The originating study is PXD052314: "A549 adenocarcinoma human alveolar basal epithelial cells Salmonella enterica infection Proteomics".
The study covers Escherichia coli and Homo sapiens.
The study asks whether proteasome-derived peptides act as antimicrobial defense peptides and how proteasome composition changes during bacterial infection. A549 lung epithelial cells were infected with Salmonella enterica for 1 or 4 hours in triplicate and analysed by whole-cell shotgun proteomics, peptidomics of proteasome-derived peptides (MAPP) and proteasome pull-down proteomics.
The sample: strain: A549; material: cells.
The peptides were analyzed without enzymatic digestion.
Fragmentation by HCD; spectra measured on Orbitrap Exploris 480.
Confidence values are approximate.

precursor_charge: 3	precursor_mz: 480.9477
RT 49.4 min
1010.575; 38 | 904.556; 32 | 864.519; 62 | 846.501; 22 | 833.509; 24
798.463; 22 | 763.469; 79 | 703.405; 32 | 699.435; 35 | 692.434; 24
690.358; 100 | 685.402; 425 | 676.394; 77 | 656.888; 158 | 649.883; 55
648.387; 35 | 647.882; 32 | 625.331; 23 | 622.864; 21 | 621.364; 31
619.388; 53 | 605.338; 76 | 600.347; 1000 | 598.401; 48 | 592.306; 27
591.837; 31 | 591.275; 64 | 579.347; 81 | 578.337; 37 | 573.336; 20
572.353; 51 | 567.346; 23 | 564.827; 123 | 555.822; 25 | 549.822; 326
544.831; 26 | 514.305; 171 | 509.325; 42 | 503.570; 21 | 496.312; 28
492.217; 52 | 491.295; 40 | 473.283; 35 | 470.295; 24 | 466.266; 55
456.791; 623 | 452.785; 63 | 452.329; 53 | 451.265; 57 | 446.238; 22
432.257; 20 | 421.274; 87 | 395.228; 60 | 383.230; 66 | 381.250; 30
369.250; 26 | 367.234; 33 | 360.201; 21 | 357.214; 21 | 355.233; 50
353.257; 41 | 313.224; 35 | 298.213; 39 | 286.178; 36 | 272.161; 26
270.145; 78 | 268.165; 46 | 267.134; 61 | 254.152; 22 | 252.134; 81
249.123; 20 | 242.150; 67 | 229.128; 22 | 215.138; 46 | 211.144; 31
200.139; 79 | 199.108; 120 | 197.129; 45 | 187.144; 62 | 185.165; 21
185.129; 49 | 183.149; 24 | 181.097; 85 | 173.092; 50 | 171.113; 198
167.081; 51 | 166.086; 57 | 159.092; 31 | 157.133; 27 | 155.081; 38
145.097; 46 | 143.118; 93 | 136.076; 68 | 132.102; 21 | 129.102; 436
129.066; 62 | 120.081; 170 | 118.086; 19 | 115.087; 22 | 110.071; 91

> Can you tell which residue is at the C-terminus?
A = alanine.

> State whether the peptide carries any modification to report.
Modifications to report: none.

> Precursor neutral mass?
1439.821 Da, i.e. (m/z − 1.00728) × 3.

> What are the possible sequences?
AGLTADARIVINRA [confident]

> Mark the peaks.
y3+ (360.20), y4+ (473.28), y5+ (572.35), y7++ (421.27), y8++ (456.79), y9++ (514.31), y10++ (549.82), y11++ (600.35), y12++ (656.89), y13++ (685.40), b2+ (129.07), b3+ (242.15), b13++ (676.39), y2-NH3+ (229.13), y9-NH3+ (1010.58), y11-NH3++ (591.84), y12-H2O++ (647.88), int(GL-CO) (143.12), int(TA-CO) (145.10), int(TA-H2O) (155.08), int(GL) (171.11), int(TA) (173.09), int(LT-CO) (187.14), int(LT-H2O) (197.13), int(LT) (215.14), int(GLT-H2O) (254.15), int(LTA-H2O) (268.17), int(GLT) (272.16), int(LTA) (286.18), y12-H2O++ isotope (648.39)

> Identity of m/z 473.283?
That's y4+ at m/z 473.283, in other words the last 4 residues (INRA), charge 1+.

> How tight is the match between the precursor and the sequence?
theoretical_mz=480.9476; error=+0.3 ppm.